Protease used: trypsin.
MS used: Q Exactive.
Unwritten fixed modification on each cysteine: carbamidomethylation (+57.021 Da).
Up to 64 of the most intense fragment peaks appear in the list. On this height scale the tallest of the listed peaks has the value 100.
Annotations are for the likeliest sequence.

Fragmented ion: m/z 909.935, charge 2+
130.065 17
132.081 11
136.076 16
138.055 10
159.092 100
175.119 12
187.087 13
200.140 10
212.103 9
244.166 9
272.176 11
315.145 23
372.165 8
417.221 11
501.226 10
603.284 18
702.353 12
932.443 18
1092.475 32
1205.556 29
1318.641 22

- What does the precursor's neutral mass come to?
  Taking the proton mass 1.00728 off the m/z and then multiplying by 2 gives 1817.855 Da.

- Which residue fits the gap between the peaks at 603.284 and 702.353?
  Delta = 99.069; match: valine (V) (residue mass 99.068).

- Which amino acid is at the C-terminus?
  R (arginine).

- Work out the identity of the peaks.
  175.119	y1 +R
417.221	y3 +NQ
603.284	y5 +GE
702.353	y6 +V
932.443	y8 +TE
1092.475	y9 +C
1205.556	y10 +L
1318.641	y11 +L
315.145	b3 +AGW
501.226	b4 +W
159.092	imm(W)

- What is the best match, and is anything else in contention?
  1) AGWWLLCTEVGENQR | 99%

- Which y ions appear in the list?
  y1, y3, y5, y6, y8, y9, y10 and y11.

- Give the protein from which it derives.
  Coagulation factor V (F5, F7DZ01), residues 1921 to 1935.